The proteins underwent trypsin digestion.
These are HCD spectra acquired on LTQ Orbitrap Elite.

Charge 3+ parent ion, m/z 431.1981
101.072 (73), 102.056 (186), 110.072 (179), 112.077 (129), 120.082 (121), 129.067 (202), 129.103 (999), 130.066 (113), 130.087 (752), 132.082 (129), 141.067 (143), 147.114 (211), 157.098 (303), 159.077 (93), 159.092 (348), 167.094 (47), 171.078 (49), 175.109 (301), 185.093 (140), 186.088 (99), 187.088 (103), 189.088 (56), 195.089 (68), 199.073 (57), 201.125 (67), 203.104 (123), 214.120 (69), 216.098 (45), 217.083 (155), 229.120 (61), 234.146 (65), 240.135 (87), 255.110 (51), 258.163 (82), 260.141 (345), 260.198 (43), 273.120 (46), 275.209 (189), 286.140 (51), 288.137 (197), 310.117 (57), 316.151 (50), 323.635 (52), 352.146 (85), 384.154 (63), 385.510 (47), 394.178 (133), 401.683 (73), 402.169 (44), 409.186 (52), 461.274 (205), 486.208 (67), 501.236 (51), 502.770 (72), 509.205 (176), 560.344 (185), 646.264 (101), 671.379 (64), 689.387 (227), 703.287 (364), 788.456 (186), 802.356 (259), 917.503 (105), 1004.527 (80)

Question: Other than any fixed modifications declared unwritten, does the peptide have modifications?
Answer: Yes, it is modified: carbamidomethylation on C9.

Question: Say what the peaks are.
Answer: 129.103: y1-H2O, 130.087: y1-NH3, 703.287: y6, 159.092: immonium W, 175.109: a2, 802.356: y7, 147.114: y1, 110.072: immonium H, 509.205: y4, 185.093: b2-H2O, 394.178: y3, 203.104: b2, 646.264: y5, 352.146: y6^2, 401.683: y7^2, 486.208: y8-NH3^2, 234.146: y2, 310.117: int(GHD), 409.186: int(VGHD), 323.635: y5^2, 286.140: b3-H2O, 255.110: y4^2

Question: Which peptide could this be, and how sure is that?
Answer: TTTWVGHDC(+57.02)SK
Confidence: 99%

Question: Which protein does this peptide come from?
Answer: Vacuolar sorting protein Vps3844 C-terminal domain-containing protein (CAALFM_C701710WA, A0A1D8PQW4), residues 332 to 342.

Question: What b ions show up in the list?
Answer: b2.